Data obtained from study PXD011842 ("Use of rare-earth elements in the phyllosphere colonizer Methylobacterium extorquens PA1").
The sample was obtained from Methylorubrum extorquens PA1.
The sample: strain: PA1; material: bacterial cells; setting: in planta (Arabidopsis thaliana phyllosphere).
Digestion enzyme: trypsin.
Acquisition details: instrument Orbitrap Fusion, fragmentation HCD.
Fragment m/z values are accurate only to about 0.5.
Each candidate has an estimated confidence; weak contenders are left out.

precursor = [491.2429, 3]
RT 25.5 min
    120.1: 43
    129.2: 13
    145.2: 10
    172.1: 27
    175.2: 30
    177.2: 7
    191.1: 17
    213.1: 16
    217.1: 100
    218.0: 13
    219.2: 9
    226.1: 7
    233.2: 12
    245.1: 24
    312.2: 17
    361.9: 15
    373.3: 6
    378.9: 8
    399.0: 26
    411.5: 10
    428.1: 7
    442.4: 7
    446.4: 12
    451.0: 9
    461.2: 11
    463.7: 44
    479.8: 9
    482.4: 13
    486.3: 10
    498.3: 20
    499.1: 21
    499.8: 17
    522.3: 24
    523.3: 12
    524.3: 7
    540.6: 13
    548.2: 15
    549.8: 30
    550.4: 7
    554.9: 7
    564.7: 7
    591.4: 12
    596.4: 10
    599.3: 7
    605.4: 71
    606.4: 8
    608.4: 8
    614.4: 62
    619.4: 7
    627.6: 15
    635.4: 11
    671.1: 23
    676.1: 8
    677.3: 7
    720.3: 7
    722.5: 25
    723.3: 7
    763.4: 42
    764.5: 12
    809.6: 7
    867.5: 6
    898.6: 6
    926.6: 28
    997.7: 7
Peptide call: MIETAGFSHVSHR
Assignment confidence: firm, 99%
Molecular formula: C63H98N20O19S; Monoisotopic mass: 1470.7038 Da; Bonds covered: 10 of 12; Protein match: Ubiquinone/menaquinone biosynthesis C-methyltransferase UbiE (ubiE, A0AAX3WED8); Organism: Methylorubrum extorquens; Observed mass: 1470.707 Da; Order taken from the database: G6-F7, V10-S11
Fragment annotation: {"120.1": "Imm-F", "175.2": "y1", "217.1": "a2", "245.1": "b2", "312.2": "y2", "361.9": "y6²⁺", "463.7": "y8²⁺", "498.3": "y4", "549.8": "y10²⁺", "605.4": "y11-H2O²⁺", "614.4": "y11²⁺", "635.4": "y5", "671.1": "y12²⁺", "722.5": "y6", "723.3": "y6 isotope", "926.6": "y8", "997.7": "y9"}